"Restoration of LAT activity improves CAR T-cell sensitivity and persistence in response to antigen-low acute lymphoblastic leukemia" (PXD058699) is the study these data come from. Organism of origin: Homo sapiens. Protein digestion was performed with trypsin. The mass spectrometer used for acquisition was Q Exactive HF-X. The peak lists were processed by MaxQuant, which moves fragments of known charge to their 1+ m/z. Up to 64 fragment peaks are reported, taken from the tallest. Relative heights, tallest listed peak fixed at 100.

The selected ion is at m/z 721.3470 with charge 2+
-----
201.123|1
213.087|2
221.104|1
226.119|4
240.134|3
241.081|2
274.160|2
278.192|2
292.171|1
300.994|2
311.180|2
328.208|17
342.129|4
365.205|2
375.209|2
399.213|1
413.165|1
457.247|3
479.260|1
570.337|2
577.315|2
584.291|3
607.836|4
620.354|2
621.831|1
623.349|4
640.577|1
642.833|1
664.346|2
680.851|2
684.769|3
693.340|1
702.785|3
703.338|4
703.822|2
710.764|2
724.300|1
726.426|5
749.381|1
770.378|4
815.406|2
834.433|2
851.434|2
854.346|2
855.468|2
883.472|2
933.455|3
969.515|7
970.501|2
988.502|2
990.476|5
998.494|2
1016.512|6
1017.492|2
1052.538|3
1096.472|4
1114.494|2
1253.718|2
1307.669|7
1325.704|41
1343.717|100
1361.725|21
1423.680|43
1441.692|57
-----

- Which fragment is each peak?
  1441.692 (prec), 328.208 (y2), 969.515 (y8), 1016.512 (b9-H3PO4), 726.426 (y6), 1096.472 (b9-H2O), 607.836 (y10-H3PO4^2), 457.247 (y3), 1052.538 (y9-H3PO4), 311.180 (y2-NH3), 570.337 (y4), 855.468 (y7), 854.346 (b7-H2O), 1114.494 (b9), 274.160 (b2-H2O), 375.209 (b3-H3PO4), 292.171 (b2)

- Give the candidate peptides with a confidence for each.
  ER[Label:13C(6)]T[Phospho]NEGVIEFR[Label:13C(6)] [0.99]